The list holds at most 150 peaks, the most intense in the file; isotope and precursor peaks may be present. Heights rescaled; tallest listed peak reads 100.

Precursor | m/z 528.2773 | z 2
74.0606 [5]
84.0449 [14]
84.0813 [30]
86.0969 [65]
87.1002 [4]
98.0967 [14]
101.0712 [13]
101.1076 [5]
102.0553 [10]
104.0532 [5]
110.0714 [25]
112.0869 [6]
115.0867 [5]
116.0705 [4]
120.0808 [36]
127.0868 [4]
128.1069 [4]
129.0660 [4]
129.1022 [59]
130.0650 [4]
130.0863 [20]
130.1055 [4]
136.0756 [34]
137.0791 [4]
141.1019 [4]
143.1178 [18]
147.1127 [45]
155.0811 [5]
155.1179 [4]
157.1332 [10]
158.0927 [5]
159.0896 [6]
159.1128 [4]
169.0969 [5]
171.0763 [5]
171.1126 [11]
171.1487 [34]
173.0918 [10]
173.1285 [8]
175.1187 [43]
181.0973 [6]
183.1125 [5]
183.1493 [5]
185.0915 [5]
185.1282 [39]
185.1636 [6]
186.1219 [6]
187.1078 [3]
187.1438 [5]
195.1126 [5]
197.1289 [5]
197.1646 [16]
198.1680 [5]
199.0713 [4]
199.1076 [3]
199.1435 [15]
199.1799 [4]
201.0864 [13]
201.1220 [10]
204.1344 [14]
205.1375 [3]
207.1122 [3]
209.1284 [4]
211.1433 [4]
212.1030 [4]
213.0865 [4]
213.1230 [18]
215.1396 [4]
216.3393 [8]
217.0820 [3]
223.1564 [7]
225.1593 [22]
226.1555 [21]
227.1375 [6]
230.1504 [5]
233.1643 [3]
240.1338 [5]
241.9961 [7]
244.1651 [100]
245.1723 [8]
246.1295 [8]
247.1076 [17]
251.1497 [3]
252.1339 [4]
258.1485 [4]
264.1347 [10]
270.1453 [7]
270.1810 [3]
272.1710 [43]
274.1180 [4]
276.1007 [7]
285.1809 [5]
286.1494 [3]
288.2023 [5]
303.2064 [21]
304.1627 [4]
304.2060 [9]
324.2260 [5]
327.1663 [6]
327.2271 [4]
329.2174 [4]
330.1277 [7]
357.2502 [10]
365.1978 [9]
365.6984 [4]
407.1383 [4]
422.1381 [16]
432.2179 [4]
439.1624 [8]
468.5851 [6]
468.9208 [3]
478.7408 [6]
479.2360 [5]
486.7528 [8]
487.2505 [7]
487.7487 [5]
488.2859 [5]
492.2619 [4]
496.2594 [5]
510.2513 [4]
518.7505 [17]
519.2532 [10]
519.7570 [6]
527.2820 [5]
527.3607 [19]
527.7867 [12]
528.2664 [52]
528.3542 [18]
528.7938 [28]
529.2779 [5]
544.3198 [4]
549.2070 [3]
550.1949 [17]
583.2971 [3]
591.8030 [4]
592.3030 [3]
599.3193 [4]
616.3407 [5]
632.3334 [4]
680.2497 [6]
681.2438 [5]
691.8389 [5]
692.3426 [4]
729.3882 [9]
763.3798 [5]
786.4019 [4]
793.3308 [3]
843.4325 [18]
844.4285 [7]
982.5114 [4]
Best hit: unknown

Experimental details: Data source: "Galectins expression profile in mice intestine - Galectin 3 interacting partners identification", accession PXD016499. Taxonomy: Mus musculus. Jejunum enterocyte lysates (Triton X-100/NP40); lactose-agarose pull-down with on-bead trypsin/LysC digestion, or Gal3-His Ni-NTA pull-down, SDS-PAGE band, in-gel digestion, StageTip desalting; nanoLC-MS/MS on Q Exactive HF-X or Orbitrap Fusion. Sample details: strain: C57BL/6; material: jejunum enterocytes. The enzyme used for digestion was trypsin. Peptide fragmentation: HCD.